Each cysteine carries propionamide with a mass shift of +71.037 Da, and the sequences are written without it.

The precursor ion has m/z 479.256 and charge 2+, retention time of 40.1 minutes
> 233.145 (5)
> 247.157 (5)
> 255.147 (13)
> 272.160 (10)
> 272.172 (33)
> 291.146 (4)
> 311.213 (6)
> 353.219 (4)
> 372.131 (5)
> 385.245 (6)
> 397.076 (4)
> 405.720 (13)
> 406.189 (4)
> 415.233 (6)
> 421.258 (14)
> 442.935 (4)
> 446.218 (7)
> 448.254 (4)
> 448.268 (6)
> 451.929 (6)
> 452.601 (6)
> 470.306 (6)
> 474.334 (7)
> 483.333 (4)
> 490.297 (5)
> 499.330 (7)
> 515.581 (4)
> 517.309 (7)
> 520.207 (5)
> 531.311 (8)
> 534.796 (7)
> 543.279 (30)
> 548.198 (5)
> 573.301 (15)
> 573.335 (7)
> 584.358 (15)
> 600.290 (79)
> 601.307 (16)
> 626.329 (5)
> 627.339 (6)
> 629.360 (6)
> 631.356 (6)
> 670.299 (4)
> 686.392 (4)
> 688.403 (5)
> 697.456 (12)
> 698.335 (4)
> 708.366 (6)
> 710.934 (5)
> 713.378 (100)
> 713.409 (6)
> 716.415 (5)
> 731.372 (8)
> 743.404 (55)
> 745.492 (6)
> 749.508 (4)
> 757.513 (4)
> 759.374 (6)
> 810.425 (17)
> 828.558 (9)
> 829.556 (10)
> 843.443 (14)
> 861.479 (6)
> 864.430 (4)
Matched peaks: 255.147 [y2-NH3], 272.172 [y2], 405.720 [y7²⁺], 415.233 [b4], 446.218 [y3], 543.279 [y4], 600.290 [y5], 713.378 [y6], 810.425 [y7]
Likeliest peptide: FPLGPCPR
P(correct): 0.99
Calculated monoisotopic mass: 956.4902 Da
Share of listed intensity explained: 42%
Protein match: Lysosomal acid phosphatase (ACP2, P11117)
Protein positions: 154-161
Neutral mass: 956.497 Da

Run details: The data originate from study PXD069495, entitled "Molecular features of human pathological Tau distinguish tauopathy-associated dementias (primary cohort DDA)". Sample species: Homo sapiens. Proteolysis was carried out with trypsin. Source instrument: timsTOF Pro.